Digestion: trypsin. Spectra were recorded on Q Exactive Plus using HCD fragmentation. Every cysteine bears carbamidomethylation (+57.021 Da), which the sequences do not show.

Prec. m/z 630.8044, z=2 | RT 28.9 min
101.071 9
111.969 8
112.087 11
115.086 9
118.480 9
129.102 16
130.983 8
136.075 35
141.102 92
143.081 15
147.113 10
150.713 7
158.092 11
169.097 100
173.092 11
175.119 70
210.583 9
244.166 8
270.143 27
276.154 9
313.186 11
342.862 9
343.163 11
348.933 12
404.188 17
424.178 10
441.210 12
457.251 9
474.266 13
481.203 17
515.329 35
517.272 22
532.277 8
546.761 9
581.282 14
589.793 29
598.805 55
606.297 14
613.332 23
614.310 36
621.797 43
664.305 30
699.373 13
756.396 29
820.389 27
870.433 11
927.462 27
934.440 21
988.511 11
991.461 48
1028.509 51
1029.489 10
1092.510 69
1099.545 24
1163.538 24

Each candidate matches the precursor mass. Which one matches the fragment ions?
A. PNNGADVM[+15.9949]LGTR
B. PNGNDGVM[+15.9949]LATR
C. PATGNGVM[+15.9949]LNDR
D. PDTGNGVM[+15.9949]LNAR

Answer: C
Number of matched b and y ions: 2 for A, 2 for B, 13 for C and 2 for D.

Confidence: 99%
Ions assigned:
112.087: imm. R-NH3
141.102: a2
158.092: y1-NH3
169.097: b2
173.092: AT internal
175.119: y1
270.143: b3
343.163: LND internal
404.188: y3
424.178: b5-NH3
441.210: b5
481.203: b6-NH3
517.272: y4
546.761: y10++
598.805: prec-CH4SO++
621.797: prec-H2O++
664.305: y5
699.373: y6-CH4SO
756.396: y7-CH4SO
820.389: y7
927.462: y9-CH4SO
934.440: y8
991.461: y9
1028.509: y10-CH4SO
1092.510: y10
1099.545: y11-CH4SO
1163.538: y11